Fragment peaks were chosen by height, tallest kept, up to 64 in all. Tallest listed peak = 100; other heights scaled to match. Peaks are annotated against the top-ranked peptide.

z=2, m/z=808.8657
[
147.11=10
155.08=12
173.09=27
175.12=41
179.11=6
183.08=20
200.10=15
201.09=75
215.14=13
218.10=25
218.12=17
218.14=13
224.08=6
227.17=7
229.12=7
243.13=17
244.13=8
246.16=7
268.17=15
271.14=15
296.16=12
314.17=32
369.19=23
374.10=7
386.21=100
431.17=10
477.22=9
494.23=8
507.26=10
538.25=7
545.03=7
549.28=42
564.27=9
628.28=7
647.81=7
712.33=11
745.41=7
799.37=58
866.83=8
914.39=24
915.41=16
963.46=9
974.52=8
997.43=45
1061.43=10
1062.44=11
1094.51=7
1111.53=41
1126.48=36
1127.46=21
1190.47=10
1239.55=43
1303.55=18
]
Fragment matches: a2 173.09, y1 175.12, b2-H2O 183.08, b2 201.09, internal LE-CO 215.14, internal IL 227.17, internal LE 243.13, b3-H2O 296.16, b3 314.17, y3-NH3 369.19, y3 386.21, y4 549.28, y5 712.33, y6 799.37, y7 914.39, y8-CH4SO 997.43, y8 1061.43, y9-CH4SO 1126.48, y9 1190.47, y10-CH4SO 1239.55, y10 1303.55
Peptide matches:
1. EAILEM[+15.9949]DSYYPNR, very strong
Modified residues: oxidation on M6 | Calculated monoisotopic mass: 1615.7188 Da | Precursor error: -1.2 ppm | Matched intensity: 65% | Bonds covered: 10 of 12 | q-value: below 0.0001 | Protein's organism: Homo sapiens | Measured neutral mass: 1615.717 Da

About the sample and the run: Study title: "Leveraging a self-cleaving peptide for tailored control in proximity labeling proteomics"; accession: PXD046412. Sample source (organism): Homo sapiens. The sample: material: cells; extract: streptavidin pull-down of biotinylated proteins. The digesting enzyme was trypsin. Data acquired on Q Exactive HF. Where isotope peaks gave a fragment's charge, it was converted to its singly charged m/z.